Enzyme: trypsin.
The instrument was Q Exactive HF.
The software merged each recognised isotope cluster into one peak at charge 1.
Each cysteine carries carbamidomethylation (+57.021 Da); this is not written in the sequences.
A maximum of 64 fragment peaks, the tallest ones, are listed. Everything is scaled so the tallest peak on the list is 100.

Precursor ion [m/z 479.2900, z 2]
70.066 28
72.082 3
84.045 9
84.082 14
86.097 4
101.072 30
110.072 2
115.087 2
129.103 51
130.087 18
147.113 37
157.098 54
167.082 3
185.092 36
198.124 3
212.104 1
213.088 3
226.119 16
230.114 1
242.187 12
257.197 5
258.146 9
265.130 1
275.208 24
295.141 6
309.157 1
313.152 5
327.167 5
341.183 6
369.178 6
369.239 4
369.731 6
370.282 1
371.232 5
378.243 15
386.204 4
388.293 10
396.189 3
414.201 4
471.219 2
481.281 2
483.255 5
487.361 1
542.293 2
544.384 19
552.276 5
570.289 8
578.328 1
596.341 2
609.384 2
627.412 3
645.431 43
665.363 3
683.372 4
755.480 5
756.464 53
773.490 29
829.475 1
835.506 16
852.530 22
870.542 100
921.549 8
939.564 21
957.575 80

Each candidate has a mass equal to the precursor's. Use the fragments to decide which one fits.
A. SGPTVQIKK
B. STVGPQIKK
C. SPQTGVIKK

Best fit: C
The b and y ions that match come to 6 for A, 6 for B and 14 for C.

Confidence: high, 99%
Peaks accounted for:
70.066  imm(P)
72.082  imm(V)
84.045  imm(Q-NH3)
84.082  imm(K-NH3)
86.097  imm(L/I)
101.072  imm(Q)
129.103  y1-H2O
130.087  y1-NH3
147.113  y1
157.098  a2
167.082  b2-H2O
185.092  b2
198.124  internal-PQ-CO
212.104  internal-QT-H2O
226.119  internal-PQ
230.114  internal-QT
242.187  internal-IK
257.197  y2-H2O
258.146  internal-TGV
275.208  y2
295.141  b3-H2O
309.157  internal-PQT-H2O
313.152  b3
327.167  internal-PQT
370.282  y3-H2O
371.232  internal-TGVI
378.243  y7-H2O++
386.204  a4
388.293  y3
396.189  b4-H2O
414.201  b4
471.219  b5
483.255  internal-PQTGV
487.361  y4
542.293  a6
544.384  y5
552.276  b6-H2O
570.289  b6
596.341  internal-PQTGVI
645.431  y6
665.363  b7-H2O
683.372  b7
755.480  y7-H2O
756.464  y7-NH3
773.490  y7
852.530  y8-H2O
870.542  y8
957.575  precursor